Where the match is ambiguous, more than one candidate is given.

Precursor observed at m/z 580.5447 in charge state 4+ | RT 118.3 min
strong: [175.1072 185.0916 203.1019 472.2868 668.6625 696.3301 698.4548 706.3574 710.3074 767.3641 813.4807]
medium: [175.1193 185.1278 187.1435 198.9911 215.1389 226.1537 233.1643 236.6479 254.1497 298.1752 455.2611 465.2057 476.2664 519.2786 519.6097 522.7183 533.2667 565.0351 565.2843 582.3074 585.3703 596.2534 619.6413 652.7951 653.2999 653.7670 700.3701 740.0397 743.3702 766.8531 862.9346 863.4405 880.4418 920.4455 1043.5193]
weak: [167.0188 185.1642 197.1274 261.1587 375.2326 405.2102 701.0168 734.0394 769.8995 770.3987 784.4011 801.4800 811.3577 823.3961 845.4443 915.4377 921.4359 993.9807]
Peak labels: 175.1193 [y1 +R]; 375.2326 [y3 +SL]; 472.2868 [y4 +P]; 236.6479 [y4++]; 585.3703 [y5 +L]; 698.4548 [y6 +L]; 813.4807 [y7 +D]; 476.2664 [y12+++]; 519.2786 [y13+++ +E]; 619.6413 [y16+++ +DGE]; 668.6625 [y17+++ +F]; 706.3574 [y18+++ +L]; 740.0397 [y19+++ +T]; 203.1019 [b2 +TT]; 696.3301 [b12++]; 811.3577 [b14++ +DD]; 455.2611 [y4-NH3]; 769.8995 [y13-NH3++]; 862.9346 [y15-NH3++]; 920.4455 [y16-NH3++]; 993.9807 [y17-NH3++]; 185.0916 [b2-H2O]; 298.1752 [b3-H2O]; 915.4377 [b16-H2O++]; 175.1072 [a2]; 187.1435 [internal TL-CO]; 197.1274 [internal TL-H2O]; 215.1389 [internal TL]; 233.1643 [internal LF-CO]; 261.1587 [internal LF]; 519.6097 [y13+++ isotope]; 770.3987 [y13-NH3++ isotope]; 863.4405 [y15-NH3++ isotope]
Candidate: TTLFDGEEGRREDDLLPSLR (0.99)
Chemical formula: C98H159N29O36; Precursor error: -0.2 ppm; Explained intensity: 69%; Backbone bonds with an ion: 13 of 19; Order not shown by the fragments: D5-E7, G9-E12, S18-L19

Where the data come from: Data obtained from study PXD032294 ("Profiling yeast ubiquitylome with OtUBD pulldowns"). This one is from Saccharomyces cerevisiae. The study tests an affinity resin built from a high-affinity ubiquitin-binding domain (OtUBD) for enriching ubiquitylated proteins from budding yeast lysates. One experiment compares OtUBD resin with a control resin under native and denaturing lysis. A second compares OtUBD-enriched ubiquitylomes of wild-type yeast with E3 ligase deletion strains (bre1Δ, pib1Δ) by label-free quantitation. Sample details: material: whole cell lysate, affinity pulldown eluate; medium: YPD; time: mid-exponential phase. The proteins had been digested by trypsin. The instrument used was Q Exactive.